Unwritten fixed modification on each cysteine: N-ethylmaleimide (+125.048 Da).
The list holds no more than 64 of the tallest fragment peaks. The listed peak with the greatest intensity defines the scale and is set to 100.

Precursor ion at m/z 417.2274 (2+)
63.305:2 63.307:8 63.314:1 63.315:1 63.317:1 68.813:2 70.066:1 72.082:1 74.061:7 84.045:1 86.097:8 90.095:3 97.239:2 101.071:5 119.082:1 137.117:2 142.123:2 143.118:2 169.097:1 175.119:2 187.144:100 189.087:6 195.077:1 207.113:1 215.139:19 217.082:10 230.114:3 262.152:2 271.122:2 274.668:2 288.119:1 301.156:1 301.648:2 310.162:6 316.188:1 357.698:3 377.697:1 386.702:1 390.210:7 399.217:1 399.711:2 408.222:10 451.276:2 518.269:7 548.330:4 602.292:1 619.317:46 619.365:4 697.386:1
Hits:
1. TITQQSR [95%]
Elemental formula: C33H60N12O13
Monoisotopic mass: 832.4403 Da
Precursor mass error: -0.0 ppm
Matched intensity: 77%
Backbone bonds with an ion: 5 of 6
Source protein: IGF-II mRNA-binding protein, isoform L (Imp, M9NF14)
Protein's organism: Drosophila melanogaster
Order not fixed by the main ion series: T1-I2
Peak annotations: 74.06 -> a1, 84.05 -> Q-NH3 immonium, 86.10 -> L/I immonium, 101.07 -> Q immonium, 175.12 -> y1, 187.14 -> a2, 215.14 -> b2, 230.11 -> int TQ, 262.15 -> y2, 301.16 -> y5-H2O²⁺, 301.65 -> y5-NH3²⁺, 310.16 -> y5²⁺, 316.19 -> b3, 357.70 -> y6-H2O²⁺, 390.21 -> y3, 408.22 -> parent-H2O²⁺, 518.27 -> y4, 602.29 -> y5-NH3, 619.32 -> y5

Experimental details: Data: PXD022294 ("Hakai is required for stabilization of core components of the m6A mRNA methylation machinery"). Sample species: Drosophila melanogaster. Recorded for this sample: strain: S2R+; material: cells; silac mix: Hakai knockdown (heavy) vs lacZ control knockdown (light), forward. Protein digestion was performed with trypsin. Setup: Q Exactive Plus, HCD.